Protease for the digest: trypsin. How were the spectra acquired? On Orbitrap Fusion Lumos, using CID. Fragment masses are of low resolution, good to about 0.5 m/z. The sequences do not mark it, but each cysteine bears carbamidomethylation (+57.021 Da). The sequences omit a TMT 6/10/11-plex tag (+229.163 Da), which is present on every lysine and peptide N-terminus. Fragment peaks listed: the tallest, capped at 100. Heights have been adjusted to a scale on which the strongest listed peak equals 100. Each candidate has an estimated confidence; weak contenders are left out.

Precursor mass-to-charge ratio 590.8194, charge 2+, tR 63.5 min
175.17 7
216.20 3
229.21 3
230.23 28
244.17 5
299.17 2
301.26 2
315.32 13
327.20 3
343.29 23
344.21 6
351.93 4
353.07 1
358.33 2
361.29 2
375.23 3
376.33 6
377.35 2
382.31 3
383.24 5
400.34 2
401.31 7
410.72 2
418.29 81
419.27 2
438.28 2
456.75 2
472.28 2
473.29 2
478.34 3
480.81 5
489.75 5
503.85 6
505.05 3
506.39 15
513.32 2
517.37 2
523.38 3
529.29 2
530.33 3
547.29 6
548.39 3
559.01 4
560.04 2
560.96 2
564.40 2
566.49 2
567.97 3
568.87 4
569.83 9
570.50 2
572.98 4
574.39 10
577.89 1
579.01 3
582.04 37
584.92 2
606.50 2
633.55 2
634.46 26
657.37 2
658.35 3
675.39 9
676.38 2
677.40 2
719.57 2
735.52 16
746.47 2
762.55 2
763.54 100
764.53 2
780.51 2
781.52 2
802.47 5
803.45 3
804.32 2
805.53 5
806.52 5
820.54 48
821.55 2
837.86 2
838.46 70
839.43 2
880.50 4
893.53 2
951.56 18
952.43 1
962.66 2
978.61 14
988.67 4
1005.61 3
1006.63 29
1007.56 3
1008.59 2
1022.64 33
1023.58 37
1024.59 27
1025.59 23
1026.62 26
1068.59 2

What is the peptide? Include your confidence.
{"IYQEGWR": "99%"}

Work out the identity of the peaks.
763.54 is b4, 418.29 is y3, 838.46 is y6, 820.54 is b5, 582.04 is precursor-H2O++, 1006.63 is b6, 634.46 is b3, 343.29 is b1, 735.52 is a4, 506.39 is b2, 978.61 is a6, 315.32 is a1, 675.39 is y5, 175.17 is y1, 401.31 is y3-NH3, 547.29 is y4, 802.47 is b5-H2O, 988.67 is b6-H2O, 478.34 is a2, 1007.56 is b6 isotope, 530.33 is y4-NH3, 548.39 is y4 isotope, 658.35 is y5-NH3, 821.55 is b5 isotope, 400.34 is y3-H2O, 606.50 is a3, 676.38 is y5 isotope, 746.47 is b4-NH3, 839.43 is y6 isotope, 764.53 is b4 isotope, 361.29 is y2, 419.27 is y3 isotope

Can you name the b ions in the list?
b1, b2, b3, b4, b5 and b6.

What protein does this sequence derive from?
DNA replication complex GINS protein PSF3 (GINS3, Q9BRX5), residues 91 to 97.